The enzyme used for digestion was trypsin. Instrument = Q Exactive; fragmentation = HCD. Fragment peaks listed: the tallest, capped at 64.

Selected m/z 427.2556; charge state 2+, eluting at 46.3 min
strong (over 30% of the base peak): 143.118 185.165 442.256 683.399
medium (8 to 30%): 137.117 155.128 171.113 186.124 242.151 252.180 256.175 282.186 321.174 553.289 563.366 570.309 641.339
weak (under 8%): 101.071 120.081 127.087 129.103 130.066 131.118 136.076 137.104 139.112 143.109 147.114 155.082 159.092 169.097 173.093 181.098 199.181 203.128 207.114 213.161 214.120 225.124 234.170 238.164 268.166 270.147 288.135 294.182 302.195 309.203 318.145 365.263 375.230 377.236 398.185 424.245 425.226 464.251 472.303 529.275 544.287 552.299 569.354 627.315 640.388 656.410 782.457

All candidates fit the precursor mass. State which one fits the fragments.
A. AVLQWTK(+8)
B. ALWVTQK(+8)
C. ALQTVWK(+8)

Selected: A, AVLQWTK(+8).

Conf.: 99%
Fragment assignments:
* 155.128 = y1
* 256.175 = y2
* 442.256 = y3
* 570.309 = y4
* 683.399 = y5
* 171.113 = b2
* 137.117 = y1-H2O
* 238.164 = y2-H2O
* 424.245 = y3-H2O
* 425.226 = y3-NH3
* 552.299 = y4-H2O
* 553.289 = y4-NH3
* 143.118 = a2
* 185.165 = internal-VL-CO
* 213.161 = internal-VL
* 242.151 = internal-LQ
* 288.135 = internal-WT
* 529.275 = internal-LQWT
* 101.071 = imm. Q
* 159.092 = imm. W